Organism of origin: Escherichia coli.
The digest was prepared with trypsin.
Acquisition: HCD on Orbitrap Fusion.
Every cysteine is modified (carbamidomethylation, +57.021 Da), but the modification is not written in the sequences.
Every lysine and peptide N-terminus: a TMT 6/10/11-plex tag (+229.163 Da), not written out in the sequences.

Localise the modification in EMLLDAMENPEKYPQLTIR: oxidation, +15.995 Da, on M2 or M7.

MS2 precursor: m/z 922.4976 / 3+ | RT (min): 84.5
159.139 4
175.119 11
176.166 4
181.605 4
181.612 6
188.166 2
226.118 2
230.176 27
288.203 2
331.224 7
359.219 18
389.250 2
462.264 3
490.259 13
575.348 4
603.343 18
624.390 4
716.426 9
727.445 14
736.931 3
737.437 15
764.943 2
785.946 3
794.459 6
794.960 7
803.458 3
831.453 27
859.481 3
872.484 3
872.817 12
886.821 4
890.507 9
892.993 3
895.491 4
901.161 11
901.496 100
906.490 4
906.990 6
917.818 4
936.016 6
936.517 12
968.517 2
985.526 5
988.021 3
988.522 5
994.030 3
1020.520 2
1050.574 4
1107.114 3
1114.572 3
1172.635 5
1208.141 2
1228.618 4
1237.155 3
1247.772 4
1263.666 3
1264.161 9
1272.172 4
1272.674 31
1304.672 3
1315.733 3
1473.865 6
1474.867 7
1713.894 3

The location is M7: EMLLDAM(ox)ENPEKYPQLTIR. b2 at 490.259, b3 at 603.343 and b5 at 831.453 can be matched with the modification on M7, but not with it on M2.

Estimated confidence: 99%
Assignments: y1 = 175.119, y2 = 288.203, a1 = 331.224, b1 = 359.219, y3 = 389.250, a2 = 462.264, b2 = 490.259, a3 = 575.348, b3 = 603.343, y8 2+ = 624.390, b4 = 716.426, y6 = 727.445, y10 2+ = 737.437, y11-NH3 2+ = 785.946, y11 2+ = 794.459, y11 2+ iso1 = 794.960, a5 = 803.458, b5 = 831.453, y7-H2O = 872.484, y7 = 890.507, precursor-CH4SO 3+ = 901.161, b7-CH4SO = 985.526, b8-CH4SO = 1114.572, b9-CH4SO = 1228.618, y8 = 1247.772, y10 = 1473.865, y10 iso1 = 1474.867